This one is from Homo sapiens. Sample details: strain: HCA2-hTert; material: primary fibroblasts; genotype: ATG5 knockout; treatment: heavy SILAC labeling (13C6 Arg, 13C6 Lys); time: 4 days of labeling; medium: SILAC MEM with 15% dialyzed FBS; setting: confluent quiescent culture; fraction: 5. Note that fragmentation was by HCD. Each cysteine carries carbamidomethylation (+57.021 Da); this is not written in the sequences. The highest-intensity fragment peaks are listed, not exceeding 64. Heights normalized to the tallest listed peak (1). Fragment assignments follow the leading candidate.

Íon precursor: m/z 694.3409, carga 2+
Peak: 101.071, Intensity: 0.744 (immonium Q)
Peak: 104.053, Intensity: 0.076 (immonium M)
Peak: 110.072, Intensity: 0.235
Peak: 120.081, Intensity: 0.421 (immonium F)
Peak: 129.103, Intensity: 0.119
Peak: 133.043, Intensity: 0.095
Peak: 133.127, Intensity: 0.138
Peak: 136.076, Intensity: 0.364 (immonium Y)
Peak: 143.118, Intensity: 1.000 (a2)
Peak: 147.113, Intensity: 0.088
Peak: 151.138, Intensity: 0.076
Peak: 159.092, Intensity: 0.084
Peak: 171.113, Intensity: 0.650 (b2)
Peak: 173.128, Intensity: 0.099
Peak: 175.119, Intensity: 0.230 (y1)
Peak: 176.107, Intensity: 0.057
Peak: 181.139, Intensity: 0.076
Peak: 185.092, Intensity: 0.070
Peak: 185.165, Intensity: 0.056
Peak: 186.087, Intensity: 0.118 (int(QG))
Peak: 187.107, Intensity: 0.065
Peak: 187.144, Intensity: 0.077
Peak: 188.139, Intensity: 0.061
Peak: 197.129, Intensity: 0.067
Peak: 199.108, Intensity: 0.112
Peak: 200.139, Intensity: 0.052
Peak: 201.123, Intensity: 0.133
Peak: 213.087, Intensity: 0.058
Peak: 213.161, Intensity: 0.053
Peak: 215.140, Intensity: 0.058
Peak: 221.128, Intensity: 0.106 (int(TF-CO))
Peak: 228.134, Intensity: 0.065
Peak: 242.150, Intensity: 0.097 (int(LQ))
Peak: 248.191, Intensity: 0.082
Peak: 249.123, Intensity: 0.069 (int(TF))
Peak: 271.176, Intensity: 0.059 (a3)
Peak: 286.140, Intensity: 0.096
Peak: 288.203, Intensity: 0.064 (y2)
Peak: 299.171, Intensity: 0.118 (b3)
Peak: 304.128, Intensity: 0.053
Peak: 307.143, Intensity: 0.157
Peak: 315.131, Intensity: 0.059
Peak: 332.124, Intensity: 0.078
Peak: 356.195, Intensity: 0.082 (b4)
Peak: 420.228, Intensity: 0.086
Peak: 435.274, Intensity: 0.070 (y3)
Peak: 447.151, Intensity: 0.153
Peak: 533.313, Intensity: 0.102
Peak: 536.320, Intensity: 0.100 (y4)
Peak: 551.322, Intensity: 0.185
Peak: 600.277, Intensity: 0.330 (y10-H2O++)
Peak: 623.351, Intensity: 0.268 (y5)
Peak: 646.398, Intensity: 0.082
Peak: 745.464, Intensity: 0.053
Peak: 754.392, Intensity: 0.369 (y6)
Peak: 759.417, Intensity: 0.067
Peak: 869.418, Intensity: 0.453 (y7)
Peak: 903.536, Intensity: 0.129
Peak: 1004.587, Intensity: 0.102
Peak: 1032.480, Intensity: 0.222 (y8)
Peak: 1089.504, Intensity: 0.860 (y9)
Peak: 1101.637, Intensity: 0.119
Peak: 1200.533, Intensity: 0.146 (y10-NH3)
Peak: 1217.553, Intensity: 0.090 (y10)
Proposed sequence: GLQGYDMSTFIR
ID confidence: almost certain
Molecular formula: C61H94N16O19S
Theoretical neutral mass: 1386.6602 Da
Error: +5.1 ppm
Matched intensity: 66%
Cleavages seen: 10 of 11
Taxon: Homo sapiens
Observed mass: 1386.667 Da